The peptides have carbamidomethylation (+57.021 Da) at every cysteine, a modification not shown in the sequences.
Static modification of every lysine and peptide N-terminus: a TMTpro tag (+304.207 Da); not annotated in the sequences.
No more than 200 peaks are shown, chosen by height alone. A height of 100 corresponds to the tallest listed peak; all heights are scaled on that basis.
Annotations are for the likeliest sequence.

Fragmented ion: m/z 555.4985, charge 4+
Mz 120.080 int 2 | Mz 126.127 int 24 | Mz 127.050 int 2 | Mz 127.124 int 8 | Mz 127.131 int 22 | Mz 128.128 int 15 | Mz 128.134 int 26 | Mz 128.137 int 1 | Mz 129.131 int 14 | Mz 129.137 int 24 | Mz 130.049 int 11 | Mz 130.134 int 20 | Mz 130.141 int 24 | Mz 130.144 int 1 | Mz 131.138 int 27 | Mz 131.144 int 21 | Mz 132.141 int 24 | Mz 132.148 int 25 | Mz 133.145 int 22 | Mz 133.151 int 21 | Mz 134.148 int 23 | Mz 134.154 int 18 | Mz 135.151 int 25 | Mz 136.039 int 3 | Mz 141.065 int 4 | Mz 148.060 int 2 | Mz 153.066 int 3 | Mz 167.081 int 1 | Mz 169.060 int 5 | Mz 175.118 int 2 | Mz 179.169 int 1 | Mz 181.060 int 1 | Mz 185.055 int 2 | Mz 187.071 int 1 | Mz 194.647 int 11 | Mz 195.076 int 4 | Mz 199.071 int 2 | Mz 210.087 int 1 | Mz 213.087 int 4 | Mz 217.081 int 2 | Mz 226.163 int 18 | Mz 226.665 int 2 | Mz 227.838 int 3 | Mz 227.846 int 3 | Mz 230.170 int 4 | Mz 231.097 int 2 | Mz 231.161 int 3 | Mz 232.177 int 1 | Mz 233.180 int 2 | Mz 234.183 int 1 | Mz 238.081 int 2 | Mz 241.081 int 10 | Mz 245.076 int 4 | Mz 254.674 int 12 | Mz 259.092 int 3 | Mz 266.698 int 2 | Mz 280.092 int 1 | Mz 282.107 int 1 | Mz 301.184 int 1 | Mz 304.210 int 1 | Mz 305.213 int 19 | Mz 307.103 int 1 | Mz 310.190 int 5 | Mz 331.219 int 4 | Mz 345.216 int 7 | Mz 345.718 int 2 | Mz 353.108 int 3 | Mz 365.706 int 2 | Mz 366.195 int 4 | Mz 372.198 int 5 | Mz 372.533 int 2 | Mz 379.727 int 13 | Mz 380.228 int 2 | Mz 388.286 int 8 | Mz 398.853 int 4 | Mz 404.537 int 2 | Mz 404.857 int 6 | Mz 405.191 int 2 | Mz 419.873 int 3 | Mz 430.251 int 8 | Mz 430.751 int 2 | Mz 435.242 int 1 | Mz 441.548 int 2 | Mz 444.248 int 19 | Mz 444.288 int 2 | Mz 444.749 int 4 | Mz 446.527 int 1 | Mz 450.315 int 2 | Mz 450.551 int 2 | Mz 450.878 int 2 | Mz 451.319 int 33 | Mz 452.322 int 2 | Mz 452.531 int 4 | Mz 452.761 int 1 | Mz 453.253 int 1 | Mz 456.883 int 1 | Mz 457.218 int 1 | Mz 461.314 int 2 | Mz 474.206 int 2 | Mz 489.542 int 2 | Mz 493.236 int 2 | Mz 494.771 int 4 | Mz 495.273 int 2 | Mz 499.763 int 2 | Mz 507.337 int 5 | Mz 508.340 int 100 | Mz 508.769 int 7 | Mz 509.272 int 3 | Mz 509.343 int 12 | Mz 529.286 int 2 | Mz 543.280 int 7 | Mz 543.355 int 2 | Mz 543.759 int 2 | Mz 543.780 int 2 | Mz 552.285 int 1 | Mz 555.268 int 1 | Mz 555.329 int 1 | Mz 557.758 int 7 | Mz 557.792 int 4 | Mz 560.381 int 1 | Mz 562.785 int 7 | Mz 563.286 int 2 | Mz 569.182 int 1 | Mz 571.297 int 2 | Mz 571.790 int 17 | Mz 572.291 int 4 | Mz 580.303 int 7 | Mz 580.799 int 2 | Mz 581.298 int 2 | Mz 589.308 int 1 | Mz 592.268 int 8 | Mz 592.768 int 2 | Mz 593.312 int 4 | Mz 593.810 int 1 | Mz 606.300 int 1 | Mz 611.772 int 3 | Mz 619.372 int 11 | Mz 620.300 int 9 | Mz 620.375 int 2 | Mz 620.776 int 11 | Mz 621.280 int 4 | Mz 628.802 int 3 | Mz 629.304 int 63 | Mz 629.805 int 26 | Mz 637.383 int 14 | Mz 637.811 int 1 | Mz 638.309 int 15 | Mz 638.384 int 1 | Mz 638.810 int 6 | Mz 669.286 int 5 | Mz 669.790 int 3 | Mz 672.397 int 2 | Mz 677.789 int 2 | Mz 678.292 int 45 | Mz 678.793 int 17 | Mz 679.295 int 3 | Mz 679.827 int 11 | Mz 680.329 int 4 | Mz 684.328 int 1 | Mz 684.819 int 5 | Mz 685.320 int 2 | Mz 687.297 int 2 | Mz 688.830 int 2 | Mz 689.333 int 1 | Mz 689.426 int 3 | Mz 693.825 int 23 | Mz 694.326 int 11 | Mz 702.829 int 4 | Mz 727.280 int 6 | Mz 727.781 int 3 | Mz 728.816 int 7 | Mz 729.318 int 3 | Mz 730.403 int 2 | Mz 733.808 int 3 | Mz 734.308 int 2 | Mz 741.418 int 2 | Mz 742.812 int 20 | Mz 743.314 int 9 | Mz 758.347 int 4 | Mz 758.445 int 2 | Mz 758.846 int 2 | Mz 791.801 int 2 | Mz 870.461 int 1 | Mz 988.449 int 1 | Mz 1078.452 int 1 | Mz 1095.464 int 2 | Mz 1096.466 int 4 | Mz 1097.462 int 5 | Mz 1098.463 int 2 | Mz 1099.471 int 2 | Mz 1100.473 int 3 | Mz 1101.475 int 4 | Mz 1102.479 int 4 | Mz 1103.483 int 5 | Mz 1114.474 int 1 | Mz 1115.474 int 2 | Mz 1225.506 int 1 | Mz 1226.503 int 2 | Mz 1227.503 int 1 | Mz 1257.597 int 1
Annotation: y1 = 451.319 | y1++ = 226.163 | y2 = 508.340 | y2++ = 254.674 | y3 = 637.383 | b1 = 461.314 | b1++ = 231.161 | b2 = 560.381 | b3 = 689.426 | b3++ = 345.216 | b5++ = 493.236 | b6++ = 557.758 | b9++ = 727.280 | b10++ = 791.801 | y3-H2O = 619.372 | y3-H2O++ = 310.190 | b2-NH3 = 543.355 | b3-NH3 = 672.397 | b4-H3PO4 = 758.445 | b4-H3PO4++ = 379.727 | b5-H3PO4++ = 444.248 | b6-H3PO4++ = 508.769 | b7-H3PO4++ = 592.268 | b8-H3PO4++ = 620.776 | b9-H3PO4++ = 678.292 | b10-H3PO4++ = 742.812 | int EG-H2O = 169.060 | int EG = 187.071 | int DE-CO = 217.081 | int EE-CO = 231.097 | int EE-H2O = 241.081 | int DE = 245.076 | int EE = 259.092 | tag ion = 305.213 | reporter = 126.127 | reporter = 127.124 | reporter = 127.131 | reporter = 128.128 | reporter = 128.134 | reporter = 128.137 | reporter = 129.131 | reporter = 129.137 | reporter = 130.134 | reporter = 130.141 | reporter = 130.144 | reporter = 131.138 | reporter = 131.144 | reporter = 132.141 | reporter = 132.148 | reporter = 133.145 | reporter = 133.151 | reporter = 134.148 | reporter = 134.154 | reporter = 135.151 | y1++ 13C = 226.665 | b3++ 13C = 345.718 | b4-H3PO4++ 13C = 380.228 | b5-H3PO4++ 13C = 444.749 | y1 13C = 452.322 | b6-H3PO4++ 13C = 509.272 | y2 13C = 509.343 | b7-H3PO4++ 13C = 592.768 | y3-H2O 13C = 620.375 | b8-H3PO4++ 13C = 621.280 | y3 13C = 638.384 | b9-H3PO4++ 13C = 678.793 | b9-H3PO4++ 13C2 = 679.295 | b9++ 13C = 727.781 | b10-H3PO4++ 13C = 743.314
Sequences that fit:
1) RVES(ph)EES(ph)GDEEGK [high]
Molecular formula: C72[13C]14H143N19[15N]4O40P2
Calculated mass: 2217.9689 Da
Error: -1.8 ppm
Taxon: Homo sapiens

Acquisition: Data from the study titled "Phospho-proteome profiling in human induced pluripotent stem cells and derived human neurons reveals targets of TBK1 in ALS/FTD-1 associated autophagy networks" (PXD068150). The sample was obtained from Homo sapiens. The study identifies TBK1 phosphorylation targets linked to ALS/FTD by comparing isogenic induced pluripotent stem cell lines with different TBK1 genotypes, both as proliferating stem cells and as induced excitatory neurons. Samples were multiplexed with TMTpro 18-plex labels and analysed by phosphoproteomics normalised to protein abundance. Conditions of this sample: method: TMTpro 18-plex, Orbitrap HCD MS2. Proteolysis: trypsin. Fragmentation mode: HCD.